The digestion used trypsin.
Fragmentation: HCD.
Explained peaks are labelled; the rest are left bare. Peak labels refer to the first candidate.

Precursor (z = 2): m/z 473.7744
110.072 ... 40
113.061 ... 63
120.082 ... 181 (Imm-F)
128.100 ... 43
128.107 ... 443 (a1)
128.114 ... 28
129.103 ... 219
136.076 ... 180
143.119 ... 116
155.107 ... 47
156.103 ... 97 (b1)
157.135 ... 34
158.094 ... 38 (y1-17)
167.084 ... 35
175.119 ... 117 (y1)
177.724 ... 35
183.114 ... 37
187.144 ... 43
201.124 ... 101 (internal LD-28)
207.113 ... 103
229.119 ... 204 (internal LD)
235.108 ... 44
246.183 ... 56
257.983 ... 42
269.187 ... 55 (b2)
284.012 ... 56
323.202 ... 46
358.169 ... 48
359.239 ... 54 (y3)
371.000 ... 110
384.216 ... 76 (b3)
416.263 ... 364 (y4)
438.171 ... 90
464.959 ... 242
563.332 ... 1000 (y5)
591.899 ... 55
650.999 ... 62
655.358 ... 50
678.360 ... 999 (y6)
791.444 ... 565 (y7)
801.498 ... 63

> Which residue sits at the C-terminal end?
Arginine (R)

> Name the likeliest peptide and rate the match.
[Acetyl]-ILDFGLAR
How sure: very likely
Runners-up: [Acetyl]-LIDFGLAR [long shot]
The sequence fits with Ile and with Leu.